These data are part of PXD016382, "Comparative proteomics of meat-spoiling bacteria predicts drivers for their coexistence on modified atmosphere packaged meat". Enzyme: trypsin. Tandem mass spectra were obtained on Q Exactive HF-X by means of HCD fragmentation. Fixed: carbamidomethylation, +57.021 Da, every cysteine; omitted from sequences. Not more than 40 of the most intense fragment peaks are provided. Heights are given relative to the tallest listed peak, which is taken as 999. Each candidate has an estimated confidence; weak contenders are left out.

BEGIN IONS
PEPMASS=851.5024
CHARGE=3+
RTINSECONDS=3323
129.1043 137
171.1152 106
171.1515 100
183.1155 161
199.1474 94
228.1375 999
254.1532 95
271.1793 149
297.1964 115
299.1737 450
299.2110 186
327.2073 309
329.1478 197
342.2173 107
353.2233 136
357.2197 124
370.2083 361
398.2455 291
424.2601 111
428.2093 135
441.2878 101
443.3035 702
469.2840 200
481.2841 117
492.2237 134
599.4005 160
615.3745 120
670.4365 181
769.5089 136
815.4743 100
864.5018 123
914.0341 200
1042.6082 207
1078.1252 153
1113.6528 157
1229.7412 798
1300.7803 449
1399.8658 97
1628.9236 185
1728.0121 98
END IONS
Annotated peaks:
443.30	y4
599.40	y6 +GV
670.44	y7 +A
769.51	y8 +V
1229.74	y12
615.37	y12^2
1300.78	y13 +A
1628.92	y16 +NDV
864.50	y17^2 +V
914.03	y18^2 +V
1042.61	y21^2 +GSI
1078.13	y22^2 +A
1113.65	y23^2 +A
228.14	b3 +GAV
327.21	b4 +V
398.25	b5 +A
469.28	b6 +A
129.10	y1-H2O
299.21	a4
441.29	a6
171.12	internal AV
171.15	internal VV-CO
199.15	internal VV
254.15	internal GVP
297.20	internal PAK
299.17	internal VAAG
329.15	internal VND
357.22	internal GSIV
Peptide: GAVVAAGSIVVNDVAPYTVVAGVPAKK, probability 0.90
Modifications: none | Matched intensity: 81% | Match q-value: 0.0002 | Source protein: 2,3,4,5-tetrahydropyridine-2,6-dicarboxylate N-acetyltransferase (dapD, A0AAW9JUV0) | Precursor neutral mass: 2551.485 Da